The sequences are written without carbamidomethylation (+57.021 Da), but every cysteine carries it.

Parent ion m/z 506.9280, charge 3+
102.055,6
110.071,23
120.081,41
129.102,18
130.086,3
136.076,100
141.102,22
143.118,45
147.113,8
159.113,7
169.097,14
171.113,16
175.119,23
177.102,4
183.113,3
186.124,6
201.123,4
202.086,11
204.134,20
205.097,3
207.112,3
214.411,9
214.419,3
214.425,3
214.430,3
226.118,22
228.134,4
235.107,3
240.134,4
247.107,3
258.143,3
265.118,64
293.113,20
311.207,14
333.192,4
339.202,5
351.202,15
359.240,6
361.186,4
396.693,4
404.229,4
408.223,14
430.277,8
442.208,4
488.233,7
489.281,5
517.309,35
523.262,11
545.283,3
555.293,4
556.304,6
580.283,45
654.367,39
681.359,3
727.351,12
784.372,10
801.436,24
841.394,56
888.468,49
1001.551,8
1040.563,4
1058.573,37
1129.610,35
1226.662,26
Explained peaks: nothing assigned
Best hit: no peptide assigned
Observed mass: 1517.762 Da

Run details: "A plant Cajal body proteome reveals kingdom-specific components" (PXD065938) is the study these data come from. The sample comes from Nicotiana benthamiana. Sample conditions: material: leaf; extract: streptavidin-enriched biotinylated proteins; treatment: biotin labelling; method: Q Exactive HF, top7; pooled peak list. Protein digestion was performed with trypsin. Note that fragments of known charge are reported as if singly charged.